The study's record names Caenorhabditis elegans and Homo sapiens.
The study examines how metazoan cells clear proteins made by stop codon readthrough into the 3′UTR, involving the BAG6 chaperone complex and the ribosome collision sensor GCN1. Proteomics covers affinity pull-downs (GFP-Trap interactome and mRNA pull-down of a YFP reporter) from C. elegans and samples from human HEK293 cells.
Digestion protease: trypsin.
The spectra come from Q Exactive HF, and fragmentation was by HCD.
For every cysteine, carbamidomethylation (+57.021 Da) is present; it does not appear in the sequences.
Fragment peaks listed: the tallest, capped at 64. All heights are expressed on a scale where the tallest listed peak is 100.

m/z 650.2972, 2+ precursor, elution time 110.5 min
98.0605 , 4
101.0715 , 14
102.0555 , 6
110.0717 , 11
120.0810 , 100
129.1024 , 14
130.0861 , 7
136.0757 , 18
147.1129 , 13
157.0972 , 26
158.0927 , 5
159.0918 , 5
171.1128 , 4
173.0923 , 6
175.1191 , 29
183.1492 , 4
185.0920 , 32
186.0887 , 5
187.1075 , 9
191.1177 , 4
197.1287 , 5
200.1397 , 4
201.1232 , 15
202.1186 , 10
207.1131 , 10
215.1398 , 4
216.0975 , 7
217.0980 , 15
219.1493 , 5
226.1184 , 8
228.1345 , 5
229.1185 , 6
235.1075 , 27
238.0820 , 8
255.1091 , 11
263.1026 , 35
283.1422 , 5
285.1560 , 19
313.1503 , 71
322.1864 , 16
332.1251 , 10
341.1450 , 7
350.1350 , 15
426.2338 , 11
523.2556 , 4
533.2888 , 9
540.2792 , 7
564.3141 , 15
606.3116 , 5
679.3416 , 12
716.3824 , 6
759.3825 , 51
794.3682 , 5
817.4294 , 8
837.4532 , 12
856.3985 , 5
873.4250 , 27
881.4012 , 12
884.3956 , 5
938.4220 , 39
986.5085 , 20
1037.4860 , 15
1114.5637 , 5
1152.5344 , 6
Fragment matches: y1+ (175.12) | y2+ (322.19) | y4+ (564.31) | y5+ (679.34) | y6+ (794.37) | y7+ (881.40) | y8+ (938.42) | y9+ (1037.49) | b2+ (263.10) | y1-NH3+ (158.09) | a2+ (235.11) | imm. E (102.06) | imm. F (120.08)
Best candidate: FDVGSDDIEFR [99%]
Modified residues: none | Elemental formula: C57H82N14O21 | Calculated mass: 1298.5779 Da | Bonds covered: 8 of 10 | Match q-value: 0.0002 | From protein: 5'-3' exoribonuclease 2 homolog (xrn-2, Q9U299) | Protein positions: 551-561 | Taxon: Caenorhabditis elegans | Observed mass: 1298.580 Da | Stretches of unproven order: F1-D2, I8-E9